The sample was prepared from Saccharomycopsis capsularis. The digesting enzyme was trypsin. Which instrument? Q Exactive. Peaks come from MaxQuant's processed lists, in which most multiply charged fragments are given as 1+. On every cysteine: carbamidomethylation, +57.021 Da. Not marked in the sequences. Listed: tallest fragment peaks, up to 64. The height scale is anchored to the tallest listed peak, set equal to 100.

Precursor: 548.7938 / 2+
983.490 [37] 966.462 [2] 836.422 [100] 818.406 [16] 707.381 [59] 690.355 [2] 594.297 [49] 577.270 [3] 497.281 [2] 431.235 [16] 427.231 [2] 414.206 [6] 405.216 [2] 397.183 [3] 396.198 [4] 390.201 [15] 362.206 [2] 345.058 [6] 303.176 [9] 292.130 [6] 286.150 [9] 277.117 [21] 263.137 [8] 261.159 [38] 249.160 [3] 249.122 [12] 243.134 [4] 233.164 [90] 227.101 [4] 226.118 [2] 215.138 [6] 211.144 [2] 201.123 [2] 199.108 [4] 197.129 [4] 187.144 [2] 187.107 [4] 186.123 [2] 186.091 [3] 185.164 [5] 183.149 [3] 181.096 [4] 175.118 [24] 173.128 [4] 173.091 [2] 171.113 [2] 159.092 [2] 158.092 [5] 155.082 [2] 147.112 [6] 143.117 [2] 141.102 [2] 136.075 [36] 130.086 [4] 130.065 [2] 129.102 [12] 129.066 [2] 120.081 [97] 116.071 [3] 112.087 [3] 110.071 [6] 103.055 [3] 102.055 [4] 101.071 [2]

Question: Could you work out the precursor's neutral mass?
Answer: 1095.573 Da, from (m/z − 1.00728) × 2.

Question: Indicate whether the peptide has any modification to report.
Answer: No, none.

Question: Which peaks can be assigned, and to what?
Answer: 101.07 (imm. Q), 102.06 (imm. E), 112.09 (imm. R-NH3), 120.08 (imm. F), 136.08 (imm. Y), 158.09 (y1-NH3), 175.12 (y1), 215.14 (internal-EL-CO), 233.16 (a2), 243.13 (internal-EL), 249.12 (internal-FE-CO), 261.16 (b2), 277.12 (internal-FE), 286.15 (y2-NH3), 292.13 (internal-YQ), 303.18 (y2), 362.21 (a3), 390.20 (b3), 414.21 (y3-NH3), 431.24 (y3), 577.27 (y4-NH3), 594.30 (y4), 690.36 (y5-NH3), 707.38 (y5), 818.41 (y6-H2O), 836.42 (y6), 966.46 (y7-NH3), 983.49 (y7)

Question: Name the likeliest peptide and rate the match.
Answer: IFELYQQR, probability 99%

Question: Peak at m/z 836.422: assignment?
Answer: The ion y6 gives the peak at m/z 836.422; it corresponds to the last 6 residues (ELYQQR), charge 1+.

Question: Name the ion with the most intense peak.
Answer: The peak at m/z 836.422 belongs to y6, i.e. the last 6 residues (ELYQQR), charge 1+.